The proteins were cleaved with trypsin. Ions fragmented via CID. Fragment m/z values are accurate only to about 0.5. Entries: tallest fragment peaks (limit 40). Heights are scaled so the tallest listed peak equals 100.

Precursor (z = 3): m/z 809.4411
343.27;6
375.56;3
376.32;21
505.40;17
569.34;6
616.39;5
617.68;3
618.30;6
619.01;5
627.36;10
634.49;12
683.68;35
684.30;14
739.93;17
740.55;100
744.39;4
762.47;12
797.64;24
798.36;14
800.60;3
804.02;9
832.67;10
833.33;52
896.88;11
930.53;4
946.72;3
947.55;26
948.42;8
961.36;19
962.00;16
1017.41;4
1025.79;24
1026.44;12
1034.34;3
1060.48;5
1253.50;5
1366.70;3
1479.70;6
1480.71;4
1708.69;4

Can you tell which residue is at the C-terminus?
Lysine, symbol K.

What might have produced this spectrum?
  (tmt)-IPEPADTQTALINAQEEK(tmt), 99%

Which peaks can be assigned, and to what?
376.32 -> y_1, 505.40 -> y_2, 634.49 -> y_3, 762.47 -> y_4, 947.55 -> y_6, 1060.48 -> y_7, 343.27 -> b_1, 569.34 -> b_3, 627.36 -> b_10^2, 1366.70 -> b_11, 683.68 -> b_11^2, 740.55 -> b_12^2, 797.64 -> b_13^2, 896.88 -> b_15^2, 961.36 -> b_16^2, 1025.79 -> b_17^2, 616.39 -> y_3-H2O, 744.39 -> y_4-H2O, 930.53 -> y_6-NH3, 618.30 -> b_10-H2O^2, 833.33 -> b_14^2 or y_5, 948.42 -> y_6 13C